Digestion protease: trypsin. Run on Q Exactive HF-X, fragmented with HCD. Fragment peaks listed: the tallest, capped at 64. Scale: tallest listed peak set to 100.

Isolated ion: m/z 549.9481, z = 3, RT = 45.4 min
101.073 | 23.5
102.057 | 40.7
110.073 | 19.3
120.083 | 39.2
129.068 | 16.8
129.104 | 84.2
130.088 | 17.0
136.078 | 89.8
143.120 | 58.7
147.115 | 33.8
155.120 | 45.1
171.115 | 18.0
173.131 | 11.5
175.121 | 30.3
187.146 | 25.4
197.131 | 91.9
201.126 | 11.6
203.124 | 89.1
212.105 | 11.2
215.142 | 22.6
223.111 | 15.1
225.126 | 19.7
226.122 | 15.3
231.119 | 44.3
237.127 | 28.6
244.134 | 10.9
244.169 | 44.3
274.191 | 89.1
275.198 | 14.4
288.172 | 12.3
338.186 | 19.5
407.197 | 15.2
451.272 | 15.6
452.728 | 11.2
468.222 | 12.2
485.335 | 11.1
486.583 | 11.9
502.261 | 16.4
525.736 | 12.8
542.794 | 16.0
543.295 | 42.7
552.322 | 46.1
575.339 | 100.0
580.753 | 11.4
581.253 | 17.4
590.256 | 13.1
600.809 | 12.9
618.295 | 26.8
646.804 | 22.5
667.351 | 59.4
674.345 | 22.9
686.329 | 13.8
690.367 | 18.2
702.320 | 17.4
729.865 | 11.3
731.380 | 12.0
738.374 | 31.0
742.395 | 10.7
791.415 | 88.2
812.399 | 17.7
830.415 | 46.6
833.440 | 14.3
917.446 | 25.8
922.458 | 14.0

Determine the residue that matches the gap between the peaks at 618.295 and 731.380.
The difference is 113.085, which corresponds to leucine or isoleucine (L/I), residue mass 113.084.

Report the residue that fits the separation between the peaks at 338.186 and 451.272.
Taking the difference yields 113.086, in agreement with leucine or isoleucine (L/I), residue mass 113.084.

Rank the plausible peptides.
DKYPNLSYDTIYR
Chance of being right: 0.99

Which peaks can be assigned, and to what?
175.121 -> y1, 338.186 -> y2, 451.272 -> y3, 552.322 -> y4, 667.351 -> y5, 830.415 -> y6, 917.446 -> y7, 244.134 -> b2, 407.197 -> b3, 618.295 -> b5, 731.380 -> b6, 812.399 -> y6-H2O, 226.122 -> b2-H2O, 136.078 -> imm(Y)